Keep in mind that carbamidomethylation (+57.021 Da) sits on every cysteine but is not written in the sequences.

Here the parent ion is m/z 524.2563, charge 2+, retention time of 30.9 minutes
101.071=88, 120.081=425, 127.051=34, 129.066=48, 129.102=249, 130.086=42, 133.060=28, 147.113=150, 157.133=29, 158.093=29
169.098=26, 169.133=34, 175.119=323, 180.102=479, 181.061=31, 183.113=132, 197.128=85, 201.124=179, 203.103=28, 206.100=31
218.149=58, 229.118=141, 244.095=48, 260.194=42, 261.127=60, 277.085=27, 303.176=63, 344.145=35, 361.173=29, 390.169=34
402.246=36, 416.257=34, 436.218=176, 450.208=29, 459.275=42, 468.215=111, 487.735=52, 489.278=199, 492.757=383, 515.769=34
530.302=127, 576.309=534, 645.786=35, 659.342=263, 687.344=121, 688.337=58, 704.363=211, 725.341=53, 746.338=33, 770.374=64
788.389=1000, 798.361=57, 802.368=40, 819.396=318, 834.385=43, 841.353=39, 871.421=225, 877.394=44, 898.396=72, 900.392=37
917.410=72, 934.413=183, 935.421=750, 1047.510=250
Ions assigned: 175.119 y1 +R; 402.246 y3 +NL; 489.278 y4 +S; 576.309 y5 +S; 704.363 y6 +Q; 819.396 y7 +D; 934.413 y8 +D; 229.118 b2 +LD; 344.145 b3 +D; 158.093 y1-17; 687.344 y6-17; 802.368 y7-17; 201.124 a2; 1047.510 precursor; 101.071 Q immonium
Candidate: LDDQSSNLR [secure]
Modified residues: none | Calculated mass: 1046.4993 Da | Mass error: -1.1 ppm | Explained intensity: 31% | Bonds covered: 7 of 8 | Protein: Terribly reduced optic lobes, isoform BD (trol, A0ACD4DAU3) | Measured neutral mass: 1046.498 Da | Residues whose order the peaks leave open: N7-L8

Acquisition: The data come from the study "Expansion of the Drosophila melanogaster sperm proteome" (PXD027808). Origin (species): Drosophila melanogaster. Recorded for this sample: strain: w1118; material: sperm from seminal vesicles; time: 7 days old; medium: cornmeal medium. The proteins underwent trypsin digestion. For these measurements the instrument was Q Exactive.